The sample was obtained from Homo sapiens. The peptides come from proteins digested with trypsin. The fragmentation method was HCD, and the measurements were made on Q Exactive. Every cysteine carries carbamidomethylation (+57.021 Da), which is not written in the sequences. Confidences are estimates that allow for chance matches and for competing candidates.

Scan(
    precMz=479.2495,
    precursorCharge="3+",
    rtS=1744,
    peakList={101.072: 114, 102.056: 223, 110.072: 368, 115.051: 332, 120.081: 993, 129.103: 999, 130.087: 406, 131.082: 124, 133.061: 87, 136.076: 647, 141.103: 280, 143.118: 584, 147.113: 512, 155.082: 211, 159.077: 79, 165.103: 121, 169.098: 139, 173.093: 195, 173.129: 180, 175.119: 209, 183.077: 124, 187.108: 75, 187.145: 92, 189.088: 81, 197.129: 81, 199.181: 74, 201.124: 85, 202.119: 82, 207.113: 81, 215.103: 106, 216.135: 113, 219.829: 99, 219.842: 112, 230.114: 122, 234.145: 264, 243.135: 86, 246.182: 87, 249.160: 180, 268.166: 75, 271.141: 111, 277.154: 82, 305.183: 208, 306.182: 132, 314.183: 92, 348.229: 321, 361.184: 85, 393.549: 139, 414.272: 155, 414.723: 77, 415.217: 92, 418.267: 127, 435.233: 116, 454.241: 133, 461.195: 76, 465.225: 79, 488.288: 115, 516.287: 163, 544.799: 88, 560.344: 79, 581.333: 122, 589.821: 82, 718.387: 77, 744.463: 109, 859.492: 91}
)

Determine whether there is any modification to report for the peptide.
Yes - a diglycine remnant of ubiquitin on K4.

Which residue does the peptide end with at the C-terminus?
That is lysine (K).

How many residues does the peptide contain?
It has 11 residues.

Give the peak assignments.
101.072 Q immonium; 102.056 a1; 110.072 H immonium; 120.081 F immonium; 129.103 y1-18; 130.087 y1-17; 131.082 int AS-28; 136.076 Y immonium; 147.113 y1; 159.077 int AS; 173.093 a2; 183.077 b2-18; 201.124 y4-17(2+); 216.135 y2-18; 234.145 y2; 249.160 int YL-28; 277.154 int YL; 305.183 y3; 414.723 y7-18(2+); 415.217 y7-17(2+); 418.267 y4; 544.799 y8(2+); 581.333 y5; 718.387 y6

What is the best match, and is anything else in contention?
EAFK[GG]QHYLASK
Match probability: 99%

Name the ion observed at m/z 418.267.
m/z 418.267 = y4; the last 4 residues (LASK), charge 1+.